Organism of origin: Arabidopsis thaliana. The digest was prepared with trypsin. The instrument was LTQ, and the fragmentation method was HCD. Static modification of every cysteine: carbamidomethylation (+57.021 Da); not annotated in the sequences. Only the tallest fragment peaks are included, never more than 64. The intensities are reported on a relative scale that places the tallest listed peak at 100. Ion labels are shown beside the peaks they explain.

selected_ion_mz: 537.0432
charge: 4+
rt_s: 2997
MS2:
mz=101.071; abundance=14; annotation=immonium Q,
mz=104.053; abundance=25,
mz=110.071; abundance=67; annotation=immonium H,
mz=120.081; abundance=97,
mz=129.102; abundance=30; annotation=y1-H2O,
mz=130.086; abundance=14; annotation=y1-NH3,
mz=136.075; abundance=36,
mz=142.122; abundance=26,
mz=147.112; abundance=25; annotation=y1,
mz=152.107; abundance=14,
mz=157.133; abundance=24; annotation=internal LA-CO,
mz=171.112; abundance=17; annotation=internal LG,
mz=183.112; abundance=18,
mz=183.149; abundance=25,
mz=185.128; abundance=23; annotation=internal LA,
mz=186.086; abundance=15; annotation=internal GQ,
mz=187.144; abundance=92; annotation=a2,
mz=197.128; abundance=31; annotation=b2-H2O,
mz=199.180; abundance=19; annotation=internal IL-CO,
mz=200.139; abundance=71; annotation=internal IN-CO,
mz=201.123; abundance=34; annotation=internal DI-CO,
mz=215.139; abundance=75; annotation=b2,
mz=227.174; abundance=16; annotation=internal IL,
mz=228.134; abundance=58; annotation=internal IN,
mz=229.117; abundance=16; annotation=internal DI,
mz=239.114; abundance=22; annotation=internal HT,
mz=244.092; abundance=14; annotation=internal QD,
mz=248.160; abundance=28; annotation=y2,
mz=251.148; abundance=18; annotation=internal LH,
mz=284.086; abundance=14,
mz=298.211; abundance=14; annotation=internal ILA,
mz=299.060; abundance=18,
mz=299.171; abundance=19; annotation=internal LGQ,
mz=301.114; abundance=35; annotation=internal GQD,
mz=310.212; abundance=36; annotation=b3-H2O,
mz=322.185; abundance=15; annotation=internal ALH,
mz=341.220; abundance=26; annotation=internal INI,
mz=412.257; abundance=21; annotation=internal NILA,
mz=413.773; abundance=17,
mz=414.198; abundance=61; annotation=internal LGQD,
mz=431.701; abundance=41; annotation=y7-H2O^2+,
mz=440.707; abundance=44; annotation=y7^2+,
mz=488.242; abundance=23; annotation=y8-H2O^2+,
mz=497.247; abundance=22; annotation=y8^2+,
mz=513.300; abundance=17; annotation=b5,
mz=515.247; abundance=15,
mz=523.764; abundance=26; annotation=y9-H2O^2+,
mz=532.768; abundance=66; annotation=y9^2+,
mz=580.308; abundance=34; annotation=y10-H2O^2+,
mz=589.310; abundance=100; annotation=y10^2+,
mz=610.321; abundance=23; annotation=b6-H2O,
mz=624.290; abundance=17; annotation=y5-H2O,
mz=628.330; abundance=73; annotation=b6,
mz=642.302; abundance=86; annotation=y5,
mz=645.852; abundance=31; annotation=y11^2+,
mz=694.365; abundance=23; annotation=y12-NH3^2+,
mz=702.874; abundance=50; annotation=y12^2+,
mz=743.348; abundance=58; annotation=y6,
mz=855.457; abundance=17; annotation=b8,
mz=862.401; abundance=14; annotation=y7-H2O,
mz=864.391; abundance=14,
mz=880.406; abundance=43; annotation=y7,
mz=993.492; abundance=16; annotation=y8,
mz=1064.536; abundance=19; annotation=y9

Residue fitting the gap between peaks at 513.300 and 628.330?
They sit 115.030 apart, and that matches aspartate (D) (residue mass 115.027).

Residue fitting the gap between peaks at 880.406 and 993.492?
The match is leucine or isoleucine (L/I): gap 113.086, residue mass 113.084.

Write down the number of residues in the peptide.
Residue count: 19.

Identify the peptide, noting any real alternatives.
1) LTLGQDINILALHTPCHTK [very high, 99%]

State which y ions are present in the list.
y1, y2, y5, y6, y7, y8, y9, y10, y11 and y12.